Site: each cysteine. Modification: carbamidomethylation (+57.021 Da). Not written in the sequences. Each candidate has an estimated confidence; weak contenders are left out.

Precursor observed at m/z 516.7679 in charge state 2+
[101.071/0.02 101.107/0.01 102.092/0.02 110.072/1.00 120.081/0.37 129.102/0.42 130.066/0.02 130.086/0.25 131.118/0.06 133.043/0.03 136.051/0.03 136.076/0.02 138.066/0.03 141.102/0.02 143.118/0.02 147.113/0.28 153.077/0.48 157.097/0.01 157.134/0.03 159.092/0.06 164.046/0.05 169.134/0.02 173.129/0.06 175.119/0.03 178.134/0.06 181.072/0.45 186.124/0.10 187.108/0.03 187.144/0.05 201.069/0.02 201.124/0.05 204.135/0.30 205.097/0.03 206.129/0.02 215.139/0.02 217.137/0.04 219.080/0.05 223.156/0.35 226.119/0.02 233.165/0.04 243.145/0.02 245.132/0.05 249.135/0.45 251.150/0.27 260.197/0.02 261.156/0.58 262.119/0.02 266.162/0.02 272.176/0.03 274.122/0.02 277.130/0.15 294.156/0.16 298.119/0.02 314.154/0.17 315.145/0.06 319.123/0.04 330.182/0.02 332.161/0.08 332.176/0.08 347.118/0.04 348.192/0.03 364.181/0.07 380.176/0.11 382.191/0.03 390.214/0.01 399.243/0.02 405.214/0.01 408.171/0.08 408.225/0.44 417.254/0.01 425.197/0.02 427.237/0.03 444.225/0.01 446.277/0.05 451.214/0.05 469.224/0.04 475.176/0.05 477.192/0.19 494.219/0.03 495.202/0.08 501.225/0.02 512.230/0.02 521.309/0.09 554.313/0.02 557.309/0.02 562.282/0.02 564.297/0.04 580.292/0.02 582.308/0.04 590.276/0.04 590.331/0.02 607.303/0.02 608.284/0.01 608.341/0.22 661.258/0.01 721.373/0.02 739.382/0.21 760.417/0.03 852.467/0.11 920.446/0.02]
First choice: [+43.0058]-HLMSLFGGK
Reliability: high
Elemental formula: C46H73N13O12S; Theoretical neutral mass: 1031.5222 Da; Explained intensity: 63%
Annotation:
- 110.072: Imm-H
- 261.156: y_3
- 153.077: a_1
- 181.072: b_1
- 408.225: y_4
- 129.102: y_1-H2O
- 120.081: Imm-F
- 204.135: y_2
- 147.113: y_1
- 130.086: y_1-NH3
- 608.341: y_6
- 739.382: y_7
- 294.156: b_2
- 852.467: y_8
- 186.124: y_2-H2O
- 521.309: y_5
- 173.129: internal-SL-CO
- 201.124: internal-SL
- 245.132: internal-LM
- 219.080: internal-MS
- 217.137: internal-LM-CO
- 494.219: b_4-H2O
- 205.097: internal-FG
- 187.108: y_2-NH3
- 348.192: internal-SLF
- 425.197: b_3
- 262.119: internal-FGG
- 201.069: internal-MS-H2O
- 266.162: a_2
- 243.145: y_3-H2O
- 512.230: b_4
- 721.373: y_7-H2O
- 330.182: internal-SLF-H2O
- 607.303: b_5-H2O
- 590.331: y_6-H2O
- 101.107: Imm-K
- 405.214: internal-SLFG
- 390.214: y_4-H2O

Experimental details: Material from Homo sapiens was analysed. Sample conditions: clinical group: histologically normal; time: adult; material: monocytes; extract: basic reversed-phase peptide fractionation; method: basic reversed-phase fractionation, LTQ Orbitrap Velos; fraction: 03. Fragmentation was carried out by HCD.